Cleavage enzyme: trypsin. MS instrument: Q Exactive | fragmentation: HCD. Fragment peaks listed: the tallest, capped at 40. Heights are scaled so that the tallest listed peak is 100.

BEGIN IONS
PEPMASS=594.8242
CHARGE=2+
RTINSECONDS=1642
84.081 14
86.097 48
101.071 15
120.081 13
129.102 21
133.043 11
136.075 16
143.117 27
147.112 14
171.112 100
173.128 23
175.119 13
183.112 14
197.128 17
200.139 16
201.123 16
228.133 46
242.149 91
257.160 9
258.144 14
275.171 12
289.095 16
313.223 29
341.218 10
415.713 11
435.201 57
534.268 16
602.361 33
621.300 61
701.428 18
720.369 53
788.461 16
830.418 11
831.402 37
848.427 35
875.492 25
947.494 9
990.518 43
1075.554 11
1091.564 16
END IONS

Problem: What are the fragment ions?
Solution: [(147.112, "y1 +K"), (275.171, "y2 +Q"), (435.201, "y3 +C[+57.0215]"), (534.268, "y4 +V"), (621.300, "y5 +S"), (720.369, "y6 +V"), (848.427, "y7 +Q"), (947.494, "y8 +V"), (1075.554, "y10 +GA"), (171.112, "b2 +LG"), (242.149, "b3 +A"), (341.218, "b4 +V"), (129.102, "y1-H2O"), (257.160, "y2-H2O"), (258.144, "y2-NH3"), (830.418, "y7-H2O"), (831.402, "y7-NH3"), (415.713, "y7-H2O^2"), (143.117, "a2"), (313.223, "a4"), (200.139, "internal-VQ-CO"), (228.133, "internal-VQ"), (289.095, "internal-C[+57.0215]Q"), (84.081, "immonium K-NH3"), (86.097, "immonium L/I"), (101.071, "immonium Q"), (133.043, "immonium C(cam)")]

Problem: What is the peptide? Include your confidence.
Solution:
1. LGAVQVSVC[+57.0215]QK [99%]

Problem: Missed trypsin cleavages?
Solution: None present.

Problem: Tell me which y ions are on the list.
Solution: y1, y2, y3, y4, y5, y6, y7, y8 and y10.

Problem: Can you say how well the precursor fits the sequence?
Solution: +0.5 ppm, based on a calculated m/z of 594.8239.